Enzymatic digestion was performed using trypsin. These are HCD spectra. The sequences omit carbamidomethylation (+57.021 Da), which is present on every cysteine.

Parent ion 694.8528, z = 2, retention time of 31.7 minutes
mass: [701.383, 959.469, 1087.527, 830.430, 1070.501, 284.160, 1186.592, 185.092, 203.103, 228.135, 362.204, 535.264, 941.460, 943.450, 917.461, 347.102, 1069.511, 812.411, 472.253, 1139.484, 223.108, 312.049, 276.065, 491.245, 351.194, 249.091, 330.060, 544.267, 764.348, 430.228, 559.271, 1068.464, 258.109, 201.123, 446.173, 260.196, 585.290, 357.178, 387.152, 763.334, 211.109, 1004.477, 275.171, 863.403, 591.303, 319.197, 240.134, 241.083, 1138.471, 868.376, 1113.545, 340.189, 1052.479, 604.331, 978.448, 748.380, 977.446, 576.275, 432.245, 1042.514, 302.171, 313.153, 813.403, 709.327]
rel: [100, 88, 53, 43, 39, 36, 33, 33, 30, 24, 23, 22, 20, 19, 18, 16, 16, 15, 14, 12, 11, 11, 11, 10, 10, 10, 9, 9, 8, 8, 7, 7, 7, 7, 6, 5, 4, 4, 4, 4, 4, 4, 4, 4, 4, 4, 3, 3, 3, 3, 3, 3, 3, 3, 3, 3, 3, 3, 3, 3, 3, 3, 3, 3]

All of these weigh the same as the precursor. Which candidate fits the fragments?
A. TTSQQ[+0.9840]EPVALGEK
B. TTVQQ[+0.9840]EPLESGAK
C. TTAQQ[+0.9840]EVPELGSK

Choice B (TTVQQ[+0.9840]EPLESGAK). Matched ions (b and y): 4 for A, 15 for B and 2 for C.

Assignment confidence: 0.99
Peaks accounted for:
- y3, 275.17
- y4, 362.20
- y5, 491.25
- y6, 604.33
- y7, 701.38
- y7(2+), 351.19
- y8, 830.43
- y9, 959.47
- y10, 1087.53
- y10(2+), 544.27
- y11, 1186.59
- b2, 203.10
- b3, 302.17
- b4, 430.23
- b5, 559.27
- y2-NH3, 201.12
- y8-H2O, 812.41
- y8-NH3, 813.40
- y9-H2O, 941.46
- y10-H2O, 1069.51
- y10-NH3, 1070.50
- y10-H2O(2+), 535.26
- y11-NH3(2+), 585.29
- b2-H2O, 185.09
- b3-H2O, 284.16
- int(VQ), 228.14
- int(QQ[+0.9840]), 258.11
- int(EPL), 340.19
- int(VQQ[+0.9840]), 357.18
- int(QQ[+0.9840]E), 387.15